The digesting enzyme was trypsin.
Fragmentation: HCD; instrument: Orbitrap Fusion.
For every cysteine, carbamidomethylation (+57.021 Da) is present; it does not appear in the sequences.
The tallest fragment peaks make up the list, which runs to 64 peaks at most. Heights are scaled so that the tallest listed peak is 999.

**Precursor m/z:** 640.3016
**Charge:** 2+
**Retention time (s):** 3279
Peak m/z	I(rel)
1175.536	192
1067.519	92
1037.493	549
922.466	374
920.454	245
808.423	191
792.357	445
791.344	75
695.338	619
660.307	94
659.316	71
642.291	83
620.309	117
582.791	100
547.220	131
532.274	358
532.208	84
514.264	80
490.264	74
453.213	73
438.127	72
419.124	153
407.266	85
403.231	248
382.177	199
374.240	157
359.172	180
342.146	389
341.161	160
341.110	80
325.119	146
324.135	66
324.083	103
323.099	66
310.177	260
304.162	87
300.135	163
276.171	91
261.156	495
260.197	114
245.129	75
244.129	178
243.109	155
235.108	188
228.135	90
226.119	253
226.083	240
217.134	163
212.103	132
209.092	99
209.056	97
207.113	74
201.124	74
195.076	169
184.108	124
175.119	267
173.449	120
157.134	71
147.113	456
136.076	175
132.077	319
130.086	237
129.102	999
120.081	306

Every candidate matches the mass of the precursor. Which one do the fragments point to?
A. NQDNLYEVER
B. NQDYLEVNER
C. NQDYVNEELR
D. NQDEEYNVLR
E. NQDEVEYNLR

NQDNLYEVER, listed as A.

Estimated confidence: firm, 99%
Fragment matches:
175.119	y1
304.162	y2
403.231	y3
532.274	y4
695.338	y5
808.423	y6
922.466	y7
1037.493	y8
243.109	b2
514.264	y4-18
226.083	b2-17
341.110	b3-17
136.076	Imm-Y
Another precursor seems to contribute: NPFKGDMDINK (2+, m/z 639.81): y1 147.113, b2 212.103, y2 261.156, b3 359.172, y3 374.240, y5 620.309, b6 659.316, y7 792.357, y8 920.454, y9 1067.519